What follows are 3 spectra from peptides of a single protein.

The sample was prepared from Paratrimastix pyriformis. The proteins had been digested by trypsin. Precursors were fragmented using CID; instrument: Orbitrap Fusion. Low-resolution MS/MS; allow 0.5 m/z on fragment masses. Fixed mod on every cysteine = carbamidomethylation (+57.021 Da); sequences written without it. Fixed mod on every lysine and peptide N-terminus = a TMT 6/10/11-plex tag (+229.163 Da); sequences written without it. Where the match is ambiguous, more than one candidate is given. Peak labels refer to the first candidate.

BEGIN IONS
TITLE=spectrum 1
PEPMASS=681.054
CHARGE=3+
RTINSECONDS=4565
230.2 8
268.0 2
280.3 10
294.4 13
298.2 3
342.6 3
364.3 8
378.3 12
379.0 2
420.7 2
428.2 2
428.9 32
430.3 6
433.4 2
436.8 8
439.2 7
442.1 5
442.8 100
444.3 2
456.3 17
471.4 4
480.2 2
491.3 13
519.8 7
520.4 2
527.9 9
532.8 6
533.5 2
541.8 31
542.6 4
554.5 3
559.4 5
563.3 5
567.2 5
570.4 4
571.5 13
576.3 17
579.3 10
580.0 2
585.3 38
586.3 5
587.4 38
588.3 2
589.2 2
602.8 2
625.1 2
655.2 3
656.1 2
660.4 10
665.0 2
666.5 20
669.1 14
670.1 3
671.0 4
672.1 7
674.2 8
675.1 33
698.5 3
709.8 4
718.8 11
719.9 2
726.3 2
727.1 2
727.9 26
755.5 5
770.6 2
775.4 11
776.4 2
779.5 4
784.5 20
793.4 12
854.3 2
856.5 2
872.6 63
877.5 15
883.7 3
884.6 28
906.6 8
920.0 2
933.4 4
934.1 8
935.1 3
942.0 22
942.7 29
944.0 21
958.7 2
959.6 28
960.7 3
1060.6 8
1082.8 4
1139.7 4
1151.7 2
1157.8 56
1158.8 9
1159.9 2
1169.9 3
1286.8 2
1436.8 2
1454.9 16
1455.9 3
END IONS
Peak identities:
456.3 → y4
587.4 → y5
674.2 → y6
775.4 → y7
872.6 → y8
436.8 → y8++
959.6 → y9
1060.6 → y10
1157.8 → y11
579.3 → y11++
1286.8 → y12
755.5 → b3
378.3 → b3++
884.6 → b4
442.8 → b4++
491.3 → b5++
1082.8 → b6
541.8 → b6++
1169.9 → b7
585.3 → b7++
793.4 → b11++
877.5 → b13++
934.1 → b14++
1139.7 → y11-H2O
666.5 → b2-H2O
1151.7 → b7-H2O
784.5 → b11-H2O++
559.4 → a1
294.4 → b1++ or y5++
718.8 → y14-H2O++ or b10-H2O++
727.9 → y14++ or b10++
1454.9 → b10 or y14
675.1 → precursor-H2O+++
588.3 → y5 M+1
776.4 → y7 M+1
960.7 → y9 M+1
1158.8 → y11 M+1
Potential peptides:
#1 KPAEPTSPTSMPALR | high

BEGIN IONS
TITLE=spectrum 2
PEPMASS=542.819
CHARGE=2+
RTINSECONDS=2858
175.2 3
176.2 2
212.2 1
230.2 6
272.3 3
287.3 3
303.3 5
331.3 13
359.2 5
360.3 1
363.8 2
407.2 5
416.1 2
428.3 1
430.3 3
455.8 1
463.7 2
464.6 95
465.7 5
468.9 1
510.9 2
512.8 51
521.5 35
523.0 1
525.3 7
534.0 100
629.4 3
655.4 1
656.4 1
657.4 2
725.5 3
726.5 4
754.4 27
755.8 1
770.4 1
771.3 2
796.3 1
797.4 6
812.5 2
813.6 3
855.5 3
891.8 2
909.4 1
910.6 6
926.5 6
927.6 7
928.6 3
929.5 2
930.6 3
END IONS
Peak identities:
175.2 → y1
359.2 → y3
657.4 → y7
754.4 → y8
331.3 → b1
629.4 → b5
726.5 → b6
797.4 → b7
910.6 → b8
303.3 → a1
534.0 → precursor-H2O++
360.3 → y3 M+1
Potential peptides:
#1 TPGSGPAIR | high

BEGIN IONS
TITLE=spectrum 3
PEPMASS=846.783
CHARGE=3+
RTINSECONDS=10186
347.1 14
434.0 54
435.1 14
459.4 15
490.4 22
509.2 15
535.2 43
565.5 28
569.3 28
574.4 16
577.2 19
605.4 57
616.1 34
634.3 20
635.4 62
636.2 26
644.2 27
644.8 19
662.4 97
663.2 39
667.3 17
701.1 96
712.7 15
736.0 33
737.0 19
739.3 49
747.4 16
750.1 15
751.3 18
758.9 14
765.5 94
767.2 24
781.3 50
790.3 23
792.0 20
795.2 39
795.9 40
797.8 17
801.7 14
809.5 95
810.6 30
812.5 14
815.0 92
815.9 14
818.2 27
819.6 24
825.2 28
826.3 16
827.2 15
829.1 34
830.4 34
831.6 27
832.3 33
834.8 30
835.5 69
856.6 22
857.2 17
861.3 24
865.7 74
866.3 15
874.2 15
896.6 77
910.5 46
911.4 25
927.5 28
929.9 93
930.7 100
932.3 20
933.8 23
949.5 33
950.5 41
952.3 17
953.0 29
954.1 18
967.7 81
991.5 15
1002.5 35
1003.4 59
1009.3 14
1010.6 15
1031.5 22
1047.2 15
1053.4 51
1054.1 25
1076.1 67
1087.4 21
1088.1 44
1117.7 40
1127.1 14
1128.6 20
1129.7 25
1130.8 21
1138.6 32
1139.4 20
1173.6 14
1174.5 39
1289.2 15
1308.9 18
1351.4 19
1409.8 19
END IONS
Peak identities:
490.4 → y4
605.4 → y5
662.4 → y6
809.5 → y7
910.5 → y8
1138.6 → y10
1308.9 → y12
1409.8 → y13
797.8 → y15++
861.3 → y17++
1129.7 → b9
701.1 → b12++
765.5 → b13++
815.0 → b14++
865.7 → b15++
967.7 → b17++
991.5 → y9-H2O
927.5 → b7-H2O
644.2 → b11++ or y6-H2O
663.2 → y6 M+1
810.6 → y7 M+1
911.4 → y8 M+1
1130.8 → b9 M+1
Potential peptides:
#1 FPLDDAGAITGLEVTFGDTTLR | high

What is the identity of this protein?
von Willebrand factor type A domain protein (PAPYR_825, A0ABQ8UZ18).

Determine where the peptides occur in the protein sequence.
FPLDDAGAITGLEVTFGDTTLR (54-75), TPGSGPAIR (321-329), KPAEPTSPTSMPALR (557-571).

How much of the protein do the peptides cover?
The sequence coverage is 46 of 768 residues, equal to 6%.